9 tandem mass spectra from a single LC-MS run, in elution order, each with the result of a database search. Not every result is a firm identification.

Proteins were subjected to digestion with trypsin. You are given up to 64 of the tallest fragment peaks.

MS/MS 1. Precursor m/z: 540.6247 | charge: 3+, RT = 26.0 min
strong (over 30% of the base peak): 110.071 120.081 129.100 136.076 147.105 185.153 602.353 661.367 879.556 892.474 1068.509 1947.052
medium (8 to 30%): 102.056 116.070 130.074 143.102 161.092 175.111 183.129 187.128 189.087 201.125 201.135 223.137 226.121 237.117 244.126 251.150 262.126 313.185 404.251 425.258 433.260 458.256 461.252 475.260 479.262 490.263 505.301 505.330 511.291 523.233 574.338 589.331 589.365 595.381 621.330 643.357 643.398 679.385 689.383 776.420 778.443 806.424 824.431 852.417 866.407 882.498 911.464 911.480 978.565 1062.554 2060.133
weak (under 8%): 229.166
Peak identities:
404.251,y4
505.301,y5
602.353,y6
689.383,y7
776.420,y8
479.262,b4
679.385,b6
461.252,b4-H2O
574.338,b5-H2O
661.367,b6-H2O
824.431,b7-H2O
911.464,b8-H2O
102.056,a1
201.125,a2
110.071,H immonium
136.076,Y immonium
Peptide: EVLHLSYSSPTSGIK with an M+2 precursor - very high
Modifications: none
Intensity explained: 30%
Order taken from the database: E1-H4, L5-S6, S12-K15

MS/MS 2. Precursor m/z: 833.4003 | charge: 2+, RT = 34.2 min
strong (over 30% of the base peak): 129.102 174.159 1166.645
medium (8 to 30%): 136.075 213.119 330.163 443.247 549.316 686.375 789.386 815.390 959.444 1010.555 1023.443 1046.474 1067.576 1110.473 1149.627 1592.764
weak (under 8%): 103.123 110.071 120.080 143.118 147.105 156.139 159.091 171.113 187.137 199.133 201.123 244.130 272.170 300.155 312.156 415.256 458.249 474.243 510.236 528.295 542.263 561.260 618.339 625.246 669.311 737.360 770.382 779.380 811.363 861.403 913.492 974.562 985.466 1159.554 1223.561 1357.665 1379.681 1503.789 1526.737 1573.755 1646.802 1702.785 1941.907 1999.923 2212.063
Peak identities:
510.236,y4
811.363,y7
1023.443,y9
1110.473,y10
1223.561,y11
330.163,b3
443.247,b4
561.260,y5-CH4SO
959.444,y9-CH4SO
1046.474,y10-CH4SO
1159.554,y11-CH4SO
312.156,b3-H2O
415.256,a4
Peptide: ITDLLSPDSVN[Deamidated]SM[Oxidation]TR - moderate

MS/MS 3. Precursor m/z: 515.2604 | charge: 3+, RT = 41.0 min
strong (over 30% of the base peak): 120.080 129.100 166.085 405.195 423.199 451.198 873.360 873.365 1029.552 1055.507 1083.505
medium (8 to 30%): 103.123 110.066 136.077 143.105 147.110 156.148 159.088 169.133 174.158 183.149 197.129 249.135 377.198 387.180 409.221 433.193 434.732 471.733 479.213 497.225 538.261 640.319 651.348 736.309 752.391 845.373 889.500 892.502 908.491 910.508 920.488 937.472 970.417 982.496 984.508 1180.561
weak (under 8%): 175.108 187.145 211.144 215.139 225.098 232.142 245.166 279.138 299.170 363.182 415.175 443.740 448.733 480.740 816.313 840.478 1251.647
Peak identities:
166.085,y1
736.309,b6
873.365,b7
970.417,b8
1083.505,b9
1180.561,b10
640.319,b11^2
845.373,a7
1055.507,a9
415.175,int(HNY)
120.080,F immonium
136.077,Y immonium
Peptide: YSAHNYHPLPVVF - very high
Modifications: none
Intensity explained: 35%
Specificity: one end was not made by the enzyme
Order taken from the database: Y1-Y6

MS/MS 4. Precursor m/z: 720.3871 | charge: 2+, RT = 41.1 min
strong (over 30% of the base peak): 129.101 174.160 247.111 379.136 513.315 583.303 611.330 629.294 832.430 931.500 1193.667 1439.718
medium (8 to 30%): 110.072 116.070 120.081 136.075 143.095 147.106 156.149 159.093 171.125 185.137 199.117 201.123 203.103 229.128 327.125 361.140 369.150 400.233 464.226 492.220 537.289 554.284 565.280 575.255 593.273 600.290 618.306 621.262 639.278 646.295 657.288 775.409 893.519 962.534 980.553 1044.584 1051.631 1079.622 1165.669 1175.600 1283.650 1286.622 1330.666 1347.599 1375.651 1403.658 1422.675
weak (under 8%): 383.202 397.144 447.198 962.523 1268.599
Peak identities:
247.111,y2
893.519,b8
980.553,b9
1079.622,b10
1193.667,b11
962.534,b9-H2O
1051.631,a10
1165.669,a11
Peptide: IRDLLPANSVNPM - moderate

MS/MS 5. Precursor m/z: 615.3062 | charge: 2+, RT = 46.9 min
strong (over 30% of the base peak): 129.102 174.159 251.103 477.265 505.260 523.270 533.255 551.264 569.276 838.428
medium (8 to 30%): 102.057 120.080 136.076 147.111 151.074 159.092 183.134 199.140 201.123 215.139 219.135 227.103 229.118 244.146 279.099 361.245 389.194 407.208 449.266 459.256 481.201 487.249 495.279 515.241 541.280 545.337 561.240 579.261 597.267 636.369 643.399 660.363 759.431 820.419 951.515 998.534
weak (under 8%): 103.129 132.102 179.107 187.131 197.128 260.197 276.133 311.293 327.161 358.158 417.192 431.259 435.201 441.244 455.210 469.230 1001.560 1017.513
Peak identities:
147.111,y1
260.197,y2
361.245,y3
636.369,y5
838.428,y7
951.515,y8
279.099,b2
129.102,y1-H2O
820.419,y7-H2O
251.103,a2
120.080,F immonium
136.076,Y immonium
Peptide: DYLSDFQTLK - high
Modifications: none
Intensity explained: 28%
Specificity: one end was not made by the enzyme
Order taken from the database: D1-Y2, S4-D5, F6-Q7

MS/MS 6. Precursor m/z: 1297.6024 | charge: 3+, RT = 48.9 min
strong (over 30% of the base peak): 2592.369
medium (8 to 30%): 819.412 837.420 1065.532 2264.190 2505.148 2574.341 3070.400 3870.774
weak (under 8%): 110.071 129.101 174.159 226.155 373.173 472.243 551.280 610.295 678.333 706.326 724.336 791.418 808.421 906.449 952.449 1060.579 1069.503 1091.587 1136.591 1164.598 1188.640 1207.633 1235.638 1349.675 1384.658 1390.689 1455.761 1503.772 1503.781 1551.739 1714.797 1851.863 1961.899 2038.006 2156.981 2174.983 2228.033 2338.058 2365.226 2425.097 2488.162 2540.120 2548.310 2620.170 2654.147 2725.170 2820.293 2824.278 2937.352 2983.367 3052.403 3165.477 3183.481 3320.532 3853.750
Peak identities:
610.295,y5
724.336,y6
837.420,y7
952.449,y8
1065.532,y9
1164.598,y10
1235.638,y11
1349.675,y12
1551.739,y14
1714.797,y15
1851.863,y16
2228.033,y19
2505.148,y22
2620.170,y23
2820.293,y25
2983.367,y26
3070.400,y27
3183.481,y28
3320.532,y29
706.326,b7
819.412,b8
906.449,b9
1069.503,b10
1384.658,b13
2174.983,b20
2338.058,b21
2425.097,b22
2540.120,b23
2654.147,b24
2725.170,b25
2824.278,b26
2937.352,b27
3052.403,b28
3165.477,b29
1961.899,y17-H2O
2488.162,y22-NH3
2156.981,b20-H2O
678.333,a7
791.418,a8
373.173,int(SLDG)
110.071,H immonium
Peptide: GPSQAQHISYSLDGGYTFQHYSDNAVLDINSSNFR with an M+2 precursor - very high
Modifications: none
Intensity explained: 50%
Order taken from the database: G1-Q6, S11-L12, G14-Y16, T17-Q19, S31-R35

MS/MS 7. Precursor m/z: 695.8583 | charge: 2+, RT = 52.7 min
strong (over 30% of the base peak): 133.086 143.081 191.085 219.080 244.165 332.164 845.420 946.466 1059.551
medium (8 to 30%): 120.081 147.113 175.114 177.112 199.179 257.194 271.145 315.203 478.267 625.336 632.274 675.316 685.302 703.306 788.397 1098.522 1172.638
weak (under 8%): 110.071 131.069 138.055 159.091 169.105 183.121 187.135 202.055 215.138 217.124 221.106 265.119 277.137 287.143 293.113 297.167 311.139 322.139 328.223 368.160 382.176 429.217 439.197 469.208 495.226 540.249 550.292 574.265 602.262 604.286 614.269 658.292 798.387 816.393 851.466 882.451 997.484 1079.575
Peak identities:
147.113,y1
244.165,y2
315.203,y3
478.267,y4
625.336,y5
788.397,y6
845.420,y7
946.466,y8
1059.551,y9
1172.638,y10
219.080,b2
332.164,b3
191.085,a2
215.138,int(IT)
311.139,int(YF)
322.139,int(TGY)
328.223,int(LIT)
368.160,int(GYF)
382.176,int(FYA)
469.208,int(TGYF)
120.081,F immonium
Peptide: SMLITGYFYAPK - very high
Modifications: none
Intensity explained: 58%
Specificity: one end was not made by the enzyme
Order taken from the database: S1-M2

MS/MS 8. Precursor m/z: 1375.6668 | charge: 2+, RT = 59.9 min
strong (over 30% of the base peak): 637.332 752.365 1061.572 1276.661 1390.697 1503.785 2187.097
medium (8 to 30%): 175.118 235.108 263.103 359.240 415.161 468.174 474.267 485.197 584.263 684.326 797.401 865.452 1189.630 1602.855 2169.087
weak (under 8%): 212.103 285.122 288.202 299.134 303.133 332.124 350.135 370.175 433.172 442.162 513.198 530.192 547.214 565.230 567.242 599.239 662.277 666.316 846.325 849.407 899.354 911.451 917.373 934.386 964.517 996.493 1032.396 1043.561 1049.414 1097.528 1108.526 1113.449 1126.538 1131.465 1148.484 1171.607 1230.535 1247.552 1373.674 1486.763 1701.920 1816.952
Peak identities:
175.118,y1
288.202,y2
359.240,y3
474.267,y4
637.332,y5
752.365,y6
865.452,y7
964.517,y8
1061.572,y9
1189.630,y10
1276.661,y11
1390.697,y12
1503.785,y13
1602.855,y14
1701.920,y15
1816.952,y16
263.103,b2
350.135,b3
565.230,b5
662.277,b6
934.386,b9
1049.414,b10
1148.484,b11
1247.552,b12
1043.561,y9-H2O
1171.607,y10-H2O
1373.674,y12-NH3
1486.763,y13-NH3
2169.087,y20-NH3
332.124,b3-H2O
433.172,b4-H2O
547.214,b5-H2O
846.325,b8-NH3
917.373,b9-NH3
1032.396,b10-NH3
1131.465,b11-NH3
1230.535,b12-NH3
235.108,a2
212.103,int(NP)
285.122,int(STN-H2O)
299.134,int(PNS)
303.133,int(STN)
370.175,int(PNSA)
485.197,int(PNSAD)
Peptide: DFSTNPNSADVVLNSQPVLN[Deamidated]YDALR - very high
Modifications: deamidation on N20
Intensity explained: 79%
Order taken from the database: D1-F2, T4-N5, N7-A9

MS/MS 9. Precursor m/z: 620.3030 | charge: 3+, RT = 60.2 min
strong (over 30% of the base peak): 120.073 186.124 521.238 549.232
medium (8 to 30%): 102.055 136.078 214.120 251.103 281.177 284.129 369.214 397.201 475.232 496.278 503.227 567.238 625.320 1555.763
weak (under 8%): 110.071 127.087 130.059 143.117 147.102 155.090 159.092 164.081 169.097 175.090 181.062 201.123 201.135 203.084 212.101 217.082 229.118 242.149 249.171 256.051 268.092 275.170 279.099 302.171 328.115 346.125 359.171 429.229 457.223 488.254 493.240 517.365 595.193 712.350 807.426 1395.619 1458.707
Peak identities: none made
Peptide: unknown